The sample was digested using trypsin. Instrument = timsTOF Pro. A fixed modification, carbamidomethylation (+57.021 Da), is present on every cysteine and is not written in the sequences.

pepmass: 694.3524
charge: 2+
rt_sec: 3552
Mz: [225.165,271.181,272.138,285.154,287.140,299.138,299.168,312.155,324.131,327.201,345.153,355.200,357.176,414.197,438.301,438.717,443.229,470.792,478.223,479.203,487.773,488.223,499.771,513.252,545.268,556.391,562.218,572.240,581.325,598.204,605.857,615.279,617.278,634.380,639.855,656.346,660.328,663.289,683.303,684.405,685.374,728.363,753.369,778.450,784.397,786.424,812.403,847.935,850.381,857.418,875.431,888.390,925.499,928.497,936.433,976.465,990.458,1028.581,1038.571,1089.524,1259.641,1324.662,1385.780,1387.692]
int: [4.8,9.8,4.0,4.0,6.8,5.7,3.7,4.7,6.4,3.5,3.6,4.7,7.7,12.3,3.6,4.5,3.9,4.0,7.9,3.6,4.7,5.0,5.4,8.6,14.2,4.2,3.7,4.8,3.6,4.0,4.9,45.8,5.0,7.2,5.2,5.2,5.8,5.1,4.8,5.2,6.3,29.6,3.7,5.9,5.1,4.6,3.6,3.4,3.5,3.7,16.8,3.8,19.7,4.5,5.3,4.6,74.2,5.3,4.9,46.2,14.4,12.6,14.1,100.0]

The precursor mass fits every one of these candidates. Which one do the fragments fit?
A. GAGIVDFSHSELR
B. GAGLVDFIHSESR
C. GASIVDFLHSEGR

B, GAGLVDFIHSESR. Totals of matched b and y ions: 8 for A, 10 for B and 1 for C.

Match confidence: 99%
Peak annotations: y4 at 478.223 | y5 at 615.279 | y6 at 728.363 | y7 at 875.431 | y8 at 990.458 | y9 at 1089.524 | y9++ at 545.268 | y11 at 1259.641 | b4 at 299.168 | b7 at 660.328 | y7-H2O at 857.418 | prec at 1387.692